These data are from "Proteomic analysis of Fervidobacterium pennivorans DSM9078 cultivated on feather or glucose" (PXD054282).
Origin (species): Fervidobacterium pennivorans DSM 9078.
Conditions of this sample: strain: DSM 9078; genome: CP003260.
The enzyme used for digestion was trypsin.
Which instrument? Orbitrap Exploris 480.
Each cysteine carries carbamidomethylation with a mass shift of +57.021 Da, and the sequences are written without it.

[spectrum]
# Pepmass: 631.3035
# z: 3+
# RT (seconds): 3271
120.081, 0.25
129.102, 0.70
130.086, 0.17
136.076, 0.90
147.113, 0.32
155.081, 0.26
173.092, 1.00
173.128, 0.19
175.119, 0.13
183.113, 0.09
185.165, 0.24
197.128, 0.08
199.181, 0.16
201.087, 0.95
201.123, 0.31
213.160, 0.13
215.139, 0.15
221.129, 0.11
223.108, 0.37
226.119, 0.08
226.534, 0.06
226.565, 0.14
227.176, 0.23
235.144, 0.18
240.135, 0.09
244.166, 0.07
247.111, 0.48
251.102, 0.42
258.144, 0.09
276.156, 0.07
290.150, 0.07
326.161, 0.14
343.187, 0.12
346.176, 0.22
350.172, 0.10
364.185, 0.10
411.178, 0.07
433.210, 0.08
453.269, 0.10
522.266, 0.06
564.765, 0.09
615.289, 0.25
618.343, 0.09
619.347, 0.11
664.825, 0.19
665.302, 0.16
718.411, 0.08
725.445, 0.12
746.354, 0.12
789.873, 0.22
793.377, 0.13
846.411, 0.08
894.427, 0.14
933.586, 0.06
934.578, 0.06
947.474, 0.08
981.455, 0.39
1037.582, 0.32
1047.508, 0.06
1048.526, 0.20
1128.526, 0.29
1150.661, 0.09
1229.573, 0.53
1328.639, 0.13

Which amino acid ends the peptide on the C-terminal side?
K, lysine.

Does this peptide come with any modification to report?
No, none to report.

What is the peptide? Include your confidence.
AEISYVTFSTKEEMEK
Match probability: 99%

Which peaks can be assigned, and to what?
147.113 is y1, 276.156 is y2, 793.377 is y6, 894.427 is y7, 981.455 is y8, 1128.526 is y9, 564.765 is y9^2, 1229.573 is y10, 615.289 is y10^2, 1328.639 is y11, 664.825 is y11^2, 746.354 is y12^2, 789.873 is y13^2, 846.411 is y14^2, 201.087 is b2, 129.102 is y1-18, 130.086 is y1-17, 258.144 is y2-18, 173.092 is a2, 173.128 is internal-IS-28, 183.113 is internal-IS-18, 201.123 is internal-IS, 223.108 is internal-SY-28, 251.102 is internal-SY, 346.176 is internal-ISY-18, 350.172 is internal-SYV, 364.185 is internal-ISY, 120.081 is immonium F, 136.076 is immonium Y

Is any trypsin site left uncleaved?
The sequence shows 1: after K11.

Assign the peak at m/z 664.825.
The peak at m/z 664.825 is y11^2: the last 11 residues (VTFSTKEEMEK), charge 2+.

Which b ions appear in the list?
b2.

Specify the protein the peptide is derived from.
PpiC domain-containing protein (Ferpe_1476, H9UDF2), residues 212 to 227.